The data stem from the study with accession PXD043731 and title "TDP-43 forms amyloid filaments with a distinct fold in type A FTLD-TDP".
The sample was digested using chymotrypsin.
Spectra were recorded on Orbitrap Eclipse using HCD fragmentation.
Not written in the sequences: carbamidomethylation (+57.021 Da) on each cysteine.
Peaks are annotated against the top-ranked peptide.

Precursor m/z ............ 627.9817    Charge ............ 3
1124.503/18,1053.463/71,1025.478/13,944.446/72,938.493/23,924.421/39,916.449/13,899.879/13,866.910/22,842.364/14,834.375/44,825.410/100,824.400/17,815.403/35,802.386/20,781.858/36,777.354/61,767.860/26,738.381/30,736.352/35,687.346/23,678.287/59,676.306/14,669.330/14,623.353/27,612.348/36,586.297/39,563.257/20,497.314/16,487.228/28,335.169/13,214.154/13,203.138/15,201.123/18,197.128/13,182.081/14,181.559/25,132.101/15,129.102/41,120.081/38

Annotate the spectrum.
y5 (623.353); y6 (738.381); y7 (825.410); y8 (938.493); b4 (487.228); b5 (586.297); b6 (687.346); b7 (815.403); b8 (944.446); b14^2 (802.386); b6-H2O (669.330); b6-H2O^2 (335.169); a8 (916.449); Imm-F (120.081)

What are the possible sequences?
RSNEVTQEISDSTRIF [secure, 99%]
Looks chimeric with: RIGVADVDMSRDSCIGVDDRSW (4+), giving y4 (563.257); b6 (612.348); y5 (678.287); y6 (777.354); y7 (834.375)